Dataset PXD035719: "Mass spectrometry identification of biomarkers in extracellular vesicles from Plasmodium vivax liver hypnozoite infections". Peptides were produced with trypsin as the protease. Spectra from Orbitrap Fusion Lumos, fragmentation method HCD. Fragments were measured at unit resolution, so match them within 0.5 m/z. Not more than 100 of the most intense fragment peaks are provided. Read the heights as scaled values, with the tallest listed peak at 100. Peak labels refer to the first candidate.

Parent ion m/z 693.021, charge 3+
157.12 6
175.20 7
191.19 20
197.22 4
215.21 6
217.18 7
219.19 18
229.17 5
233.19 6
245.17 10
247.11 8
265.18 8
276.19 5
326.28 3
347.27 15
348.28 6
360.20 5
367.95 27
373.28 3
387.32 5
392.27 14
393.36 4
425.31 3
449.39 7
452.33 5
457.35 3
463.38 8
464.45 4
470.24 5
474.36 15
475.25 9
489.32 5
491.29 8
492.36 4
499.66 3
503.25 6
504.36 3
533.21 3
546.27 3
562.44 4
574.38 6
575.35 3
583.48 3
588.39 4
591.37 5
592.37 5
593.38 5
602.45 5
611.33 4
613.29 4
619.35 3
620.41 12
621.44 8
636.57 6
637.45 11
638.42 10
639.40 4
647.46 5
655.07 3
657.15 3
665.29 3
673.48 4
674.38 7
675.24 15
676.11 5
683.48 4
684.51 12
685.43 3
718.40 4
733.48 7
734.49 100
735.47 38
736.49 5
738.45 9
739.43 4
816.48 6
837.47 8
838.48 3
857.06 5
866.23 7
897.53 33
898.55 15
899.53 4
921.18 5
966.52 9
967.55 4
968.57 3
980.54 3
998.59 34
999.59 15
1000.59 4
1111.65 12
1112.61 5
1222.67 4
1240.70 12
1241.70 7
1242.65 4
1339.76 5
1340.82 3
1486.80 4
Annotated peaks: y(1) +R at 175.20, y(3) +VI at 387.32, y(4) +S at 474.36, y(5) +Y at 637.45, y(6) +P at 734.49, y(6)(2+) at 367.95, y(7) +M[+31.9898] at 897.53, y(8) +T at 998.59, y(9) +L at 1111.65, y(10) +E at 1240.70, y(11) +V at 1339.76, y(12) +F at 1486.80, b(2) +AF at 219.19, b(3) +Q at 347.27, b(5) +PF at 591.37, b(6) +F at 738.45, b(7) +V at 837.47, b(8) +E at 966.52, y(4)-NH3 at 457.35, y(5)-NH3 at 620.41, y(8)-H2O at 980.54, y(10)-H2O at 1222.67, b(5)-NH3 at 574.38, a(2) at 191.19, y(6) 13C at 735.47, b(6) 13C at 739.43, b(7) 13C at 838.48, y(7) 13C at 898.55, b(8) 13C at 967.55, y(8) 13C at 999.59, y(9) 13C at 1112.61, y(10) 13C at 1241.70, y(11) 13C at 1340.82
Assignment: AFQPFFVELTM[+31.9898]PYSVIR, probability 0.90
Matched intensity: 56%
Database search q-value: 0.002
Observed mass: 2076.041 Da
Stretches of unproven order: A1-F2, P4-F5, V15-I16